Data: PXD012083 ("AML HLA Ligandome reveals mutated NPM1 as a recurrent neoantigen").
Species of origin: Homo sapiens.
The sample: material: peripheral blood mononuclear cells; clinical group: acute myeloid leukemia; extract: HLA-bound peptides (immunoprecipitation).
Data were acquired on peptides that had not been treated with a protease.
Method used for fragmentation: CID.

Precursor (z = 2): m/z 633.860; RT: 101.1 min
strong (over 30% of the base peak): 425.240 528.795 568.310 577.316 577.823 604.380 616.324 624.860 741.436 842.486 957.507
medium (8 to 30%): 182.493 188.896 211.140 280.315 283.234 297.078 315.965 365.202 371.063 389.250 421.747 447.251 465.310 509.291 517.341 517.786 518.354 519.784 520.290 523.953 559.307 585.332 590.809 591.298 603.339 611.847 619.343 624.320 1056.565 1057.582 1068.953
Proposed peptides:
* PLVDTHSKRTL, probability 99%
Monoisotopic mass: 1265.7092 Da | Matched intensity: 67% | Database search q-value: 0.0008 | Protein: Vimentin (VIM, P08670) | Stretches of unproven order: none
Labelled peaks: y3 (389.250), y4 (517.341), y5 (604.380), y6 (741.436), y7 (842.486), y7^2 (421.747), y8 (957.507), y9 (1056.565), y9^2 (528.795), y10^2 (585.332), b2 (211.140), b4 (425.240), b9^2 (517.786), b10^2 (568.310), y9-18^2 (519.784), y9-17^2 (520.290), b10-18^2 (559.307), precursor-18^2 (624.860), HSKR internal (509.291)